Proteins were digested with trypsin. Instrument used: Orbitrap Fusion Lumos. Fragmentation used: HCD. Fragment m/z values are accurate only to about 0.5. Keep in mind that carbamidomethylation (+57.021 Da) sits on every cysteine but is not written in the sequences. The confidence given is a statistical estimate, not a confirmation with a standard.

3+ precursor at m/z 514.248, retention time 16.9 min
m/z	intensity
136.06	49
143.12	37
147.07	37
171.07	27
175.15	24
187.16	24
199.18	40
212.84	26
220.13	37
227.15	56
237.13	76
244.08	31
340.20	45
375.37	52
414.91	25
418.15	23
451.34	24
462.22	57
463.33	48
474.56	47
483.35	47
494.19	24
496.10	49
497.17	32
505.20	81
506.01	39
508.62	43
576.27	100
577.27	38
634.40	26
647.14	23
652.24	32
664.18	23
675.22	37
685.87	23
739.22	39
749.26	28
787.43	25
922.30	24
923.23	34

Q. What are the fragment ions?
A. y1 at 147.07, y4 at 418.15, y5 at 505.20, y6 at 652.24, y7 at 739.22, y9^2 at 483.35, b2 at 237.13, b5 at 576.27, b5 13C at 577.27

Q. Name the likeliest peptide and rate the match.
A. {"VHPEIPESM[+15.9949]SAEAK": "99%"}